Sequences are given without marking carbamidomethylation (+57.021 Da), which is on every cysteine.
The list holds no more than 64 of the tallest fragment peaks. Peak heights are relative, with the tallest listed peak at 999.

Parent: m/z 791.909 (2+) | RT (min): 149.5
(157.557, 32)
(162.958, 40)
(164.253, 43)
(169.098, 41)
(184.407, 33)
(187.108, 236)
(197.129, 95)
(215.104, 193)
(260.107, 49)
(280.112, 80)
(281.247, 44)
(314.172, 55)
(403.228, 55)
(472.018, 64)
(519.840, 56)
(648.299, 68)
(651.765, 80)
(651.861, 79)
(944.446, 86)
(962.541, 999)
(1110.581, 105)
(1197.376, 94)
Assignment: DVVCFPVIAYFPR
Estimated probability: 0.70
Lower-ranked matches: other (0.30)
Precursor neutral mass: 1581.803 Da
Explained peaks: 962.54 -> y8, 215.10 -> b2, 314.17 -> b3, 187.11 -> a2, 197.13 -> int(PV), 260.11 -> int(VC)

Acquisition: The study asks how the proteome of the anoxia-tolerant crucian carp responds to anoxia and reoxygenation. Brain, heart and liver from fish kept in normoxia, five days of anoxia, or five days of anoxia plus one day of reoxygenation (six fish per group) were analysed by label-free proteomics. Sample details: organism: Carassius carassius. Proteins were subjected to digestion with trypsin. Tandem mass spectra were obtained on Q Exactive.